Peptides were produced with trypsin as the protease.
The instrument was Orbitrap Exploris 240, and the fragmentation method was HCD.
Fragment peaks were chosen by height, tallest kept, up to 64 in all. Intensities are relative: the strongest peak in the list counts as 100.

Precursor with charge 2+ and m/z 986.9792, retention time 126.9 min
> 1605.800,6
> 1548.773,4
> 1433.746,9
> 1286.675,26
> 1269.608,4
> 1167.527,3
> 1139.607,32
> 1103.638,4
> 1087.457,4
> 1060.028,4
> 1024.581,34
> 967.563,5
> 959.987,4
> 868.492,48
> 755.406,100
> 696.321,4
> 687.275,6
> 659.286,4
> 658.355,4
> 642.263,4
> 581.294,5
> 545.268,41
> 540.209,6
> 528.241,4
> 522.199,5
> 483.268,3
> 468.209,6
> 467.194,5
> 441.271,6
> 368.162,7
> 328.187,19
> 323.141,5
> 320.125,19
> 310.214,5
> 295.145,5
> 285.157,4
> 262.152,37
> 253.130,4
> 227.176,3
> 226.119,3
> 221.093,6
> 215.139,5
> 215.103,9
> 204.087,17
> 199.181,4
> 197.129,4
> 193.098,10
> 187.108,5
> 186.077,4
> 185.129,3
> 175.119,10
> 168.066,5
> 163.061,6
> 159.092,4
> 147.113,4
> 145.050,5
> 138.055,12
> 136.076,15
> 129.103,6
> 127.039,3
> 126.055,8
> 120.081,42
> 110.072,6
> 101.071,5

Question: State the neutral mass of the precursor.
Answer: 1971.944 Da, i.e. (m/z − 1.00728) × 2.

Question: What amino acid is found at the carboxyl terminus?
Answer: Arginine (R)

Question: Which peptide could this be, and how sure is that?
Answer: GYFGDFFDGVLPLPAN(+0.98)SR
Reliability: 99%

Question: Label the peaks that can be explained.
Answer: 175.119 y1; 262.152 y2; 545.268 y5; 658.355 y6; 755.406 y7; 868.492 y8; 967.563 y9; 1024.581 y10; 1139.607 y11; 1286.675 y12; 1433.746 y13; 1548.773 y14; 1605.800 y15; 221.093 b2; 368.162 b3; 540.209 b5; 687.275 b6; 528.241 y5-NH3; 522.199 b5-H2O; 1087.457 b10-H2O; 193.098 a2; 659.286 a6; 295.145 int FF; 310.214 int VLP; 320.125 int FGD; 467.194 int FGDF; 581.294 int PLPAN(+0.98)S; 120.081 imm F; 136.076 imm Y

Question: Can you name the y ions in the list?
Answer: y1, y2, y5, y6, y7, y8, y9, y10, y11, y12, y13, y14 and y15.

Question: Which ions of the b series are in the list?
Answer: b2, b3, b5 and b6.